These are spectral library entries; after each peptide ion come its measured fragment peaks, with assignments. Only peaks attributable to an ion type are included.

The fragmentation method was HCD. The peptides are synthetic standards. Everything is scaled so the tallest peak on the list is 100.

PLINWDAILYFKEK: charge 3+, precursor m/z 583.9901
```
1126.606	2 [y9],
1036.591	6 [b9],
1011.590	3 [y8],
940.551	6 [y7],
923.496	32 [b8],
905.486	7 [b8-H2O],
827.463	73 [y6],
826.957	27 [y13++],
810.414	45 [b7],
802.934	8 [b13++ isotope],
802.432	6 [b13++],
793.389	7 [b7-NH3],
770.414	100 [y12++],
761.902	2 [y12-NH3++],
739.379	14 [b6],
714.379	78 [y5],
713.871	31 [y11++],
656.851	8 [y10++],
624.350	3 [b5],
578.320	23 [p-NH3+++],
577.995	9 [p-H2O+++],
551.319	24 [y4],
506.296	13 [y8++],
470.782	11 [y7++],
438.272	4 [b4],
414.237	27 [y6++],
404.249	5 [y3],
357.693	9 [y5++],
324.229	8 [b3],
276.154	4 [y2],
227.175	4 [int(LI)],
211.144	36 [b2],
199.179	4 [int(LI-CO)],
183.149	27 [a2],
147.113	6 [y1],
136.076	7 [imm(Y)],
129.101	5 [y1-H2O],
120.080	4 [imm(F)]
```
Match confidence: very strong

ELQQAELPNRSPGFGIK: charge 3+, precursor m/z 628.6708
```
1185.673	9 [y11],
1072.590	54 [y10],
812.930	16 [y15-NH3++],
812.434	7 [y15-H2O++],
757.409	18 [y14++],
748.898	23 [y14-NH3++],
748.403	9 [y14-H2O++],
705.392	8 [y7],
693.381	38 [y13++],
657.863	20 [y12++],
648.861	6 [y12-H2O++],
618.362	18 [y6],
593.341	41 [y11++],
552.278	10 [b5-H2O],
536.799	84 [y10++],
528.286	12 [y10-NH3++],
455.235	6 [int(PNRS)],
370.210	7 [int(LQQ)],
353.182	42 [b3-H2O],
329.145	19 [int(QAE)],
317.218	21 [y3],
311.135	29 [int(QAE-H2O)],
260.196	12 [y2],
257.124	15 [int(QQ)],
243.133	13 [b2],
242.150	14 [int(LQ)],
225.123	38 [b2-H2O],
215.139	100 [a2],
212.103	8 [int(PN)],
201.087	30 [int(AE)],
200.103	13 [int(QA)],
173.092	6 [int(AE-CO)],
172.108	6 [int(QA-CO)],
155.082	10 [int(PG)],
147.113	54 [y1],
130.086	33 [y1-NH3],
129.102	31 [y1-H2O],
120.081	14 [imm(F)]
```
Match confidence: very strong

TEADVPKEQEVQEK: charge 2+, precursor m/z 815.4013
```
1483.689	5 [b13],
1399.702	4 [y12],
1354.645	6 [b12],
1328.675	3 [y11],
1226.595	5 [b11],
1213.638	5 [y10],
1127.521	5 [b10],
1114.573	100 [y9],
1097.551	2 [y9-NH3],
1017.522	3 [y8],
998.477	3 [b9],
889.424	6 [y7],
870.423	2 [b8],
806.894	17 [p-NH3++],
806.400	11 [p-H2O++],
764.876	4 [y13++],
760.383	4 [y6],
742.350	3 [b13++],
711.366	6 [int(PKEQEV)],
700.356	35 [y12++],
664.840	5 [y11++],
632.326	2 [y5],
607.324	16 [y10++],
557.790	17 [y9++],
516.229	23 [b5],
503.282	6 [y4],
498.219	12 [b5-H2O],
488.234	13 [a5],
417.161	32 [b4],
404.213	7 [y3],
399.151	4 [b4-H2O],
387.185	4 [y3-NH3],
386.203	3 [y3-H2O],
302.134	5 [b3],
286.140	2 [int(ADV)],
276.155	7 [y2],
258.144	3 [y2-H2O],
231.097	13 [b2],
226.154	3 [int(PK)],
203.102	2 [a2],
147.113	5 [y1],
129.102	1 [y1-H2O]
```
Match confidence: very strong